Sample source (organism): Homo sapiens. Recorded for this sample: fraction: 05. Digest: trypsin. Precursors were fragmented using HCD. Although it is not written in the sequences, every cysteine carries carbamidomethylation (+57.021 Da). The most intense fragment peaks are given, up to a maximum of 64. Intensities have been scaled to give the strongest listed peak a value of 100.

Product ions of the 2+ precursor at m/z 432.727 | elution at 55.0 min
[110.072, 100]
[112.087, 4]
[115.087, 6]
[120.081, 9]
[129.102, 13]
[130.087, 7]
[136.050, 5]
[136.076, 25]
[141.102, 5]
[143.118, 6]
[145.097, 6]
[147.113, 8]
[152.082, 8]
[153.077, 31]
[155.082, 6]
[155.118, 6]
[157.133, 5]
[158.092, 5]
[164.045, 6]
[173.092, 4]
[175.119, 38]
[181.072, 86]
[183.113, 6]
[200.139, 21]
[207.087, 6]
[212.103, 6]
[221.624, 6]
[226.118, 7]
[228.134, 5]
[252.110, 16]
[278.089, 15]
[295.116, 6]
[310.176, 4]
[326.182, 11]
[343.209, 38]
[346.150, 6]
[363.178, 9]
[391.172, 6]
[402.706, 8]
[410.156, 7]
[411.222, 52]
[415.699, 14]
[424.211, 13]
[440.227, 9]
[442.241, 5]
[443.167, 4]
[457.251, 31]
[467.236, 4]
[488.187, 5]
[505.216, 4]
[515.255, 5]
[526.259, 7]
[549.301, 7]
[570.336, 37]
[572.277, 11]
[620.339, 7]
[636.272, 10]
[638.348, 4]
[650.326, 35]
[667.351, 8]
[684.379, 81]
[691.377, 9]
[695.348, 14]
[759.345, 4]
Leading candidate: [+43.0058]-HNLNPAR (prob. 99%)
Modified residues: carbamylation on the N-terminus
Share of listed intensity explained: 58%
Backbone bonds with an ion: 5 of 6
Measured neutral mass: 863.439 Da
Residues the ladder does not order: P5-A6
Annotated peaks: H immonium 110.072, b1 181.072, y6 684.379, y1 175.119, y3 343.209, y5 570.336, y4 457.251, a1 153.077, int(NL-CO) 200.139, b2-NH3 278.089, prec-NH3 2+ 424.211, y3-NH3 326.182, y4-NH3 440.227, y6-NH3 667.351, b3-NH3 391.172, int(NP) 212.103, b2 295.116, y1-NH3 158.092, int(NL) 228.134, R-NH3 immonium 112.087, b4-NH3 505.216